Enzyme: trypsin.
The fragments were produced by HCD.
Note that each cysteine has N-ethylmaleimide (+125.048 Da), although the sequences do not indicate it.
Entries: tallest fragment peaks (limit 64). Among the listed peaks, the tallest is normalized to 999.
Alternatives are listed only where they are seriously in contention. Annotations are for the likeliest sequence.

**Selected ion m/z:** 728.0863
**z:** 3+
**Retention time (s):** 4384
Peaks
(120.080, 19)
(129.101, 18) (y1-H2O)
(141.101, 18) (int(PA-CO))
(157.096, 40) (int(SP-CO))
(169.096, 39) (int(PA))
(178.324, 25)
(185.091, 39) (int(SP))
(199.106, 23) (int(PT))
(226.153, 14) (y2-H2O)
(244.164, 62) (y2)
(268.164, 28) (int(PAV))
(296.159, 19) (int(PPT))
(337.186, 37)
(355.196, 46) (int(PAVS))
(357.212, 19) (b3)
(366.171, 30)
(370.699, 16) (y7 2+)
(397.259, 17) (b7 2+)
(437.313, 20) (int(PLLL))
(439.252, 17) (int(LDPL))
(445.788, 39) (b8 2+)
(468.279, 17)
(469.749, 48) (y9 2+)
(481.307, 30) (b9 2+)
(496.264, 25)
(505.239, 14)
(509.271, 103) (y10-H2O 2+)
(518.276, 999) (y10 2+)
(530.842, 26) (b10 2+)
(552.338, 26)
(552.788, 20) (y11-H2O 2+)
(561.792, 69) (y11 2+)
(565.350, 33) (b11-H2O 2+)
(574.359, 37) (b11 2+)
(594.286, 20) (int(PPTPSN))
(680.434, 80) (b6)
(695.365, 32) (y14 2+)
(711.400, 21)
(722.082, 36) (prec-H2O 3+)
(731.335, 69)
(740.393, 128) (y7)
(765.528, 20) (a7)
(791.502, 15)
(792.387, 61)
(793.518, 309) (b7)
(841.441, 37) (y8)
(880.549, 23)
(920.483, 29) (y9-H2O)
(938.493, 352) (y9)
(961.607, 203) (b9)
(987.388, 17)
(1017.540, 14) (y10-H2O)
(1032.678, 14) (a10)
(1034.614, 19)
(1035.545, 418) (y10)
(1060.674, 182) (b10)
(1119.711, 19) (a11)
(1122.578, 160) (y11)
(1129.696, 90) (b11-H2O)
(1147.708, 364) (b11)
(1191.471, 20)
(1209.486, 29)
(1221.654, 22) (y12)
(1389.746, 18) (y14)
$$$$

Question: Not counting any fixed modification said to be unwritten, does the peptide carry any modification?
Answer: No, none.

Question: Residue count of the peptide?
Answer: The peptide is 21 residues long.

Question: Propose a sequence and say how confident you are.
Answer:
* KLDPLLLPAVSPPTPSNPTPK, probability 99%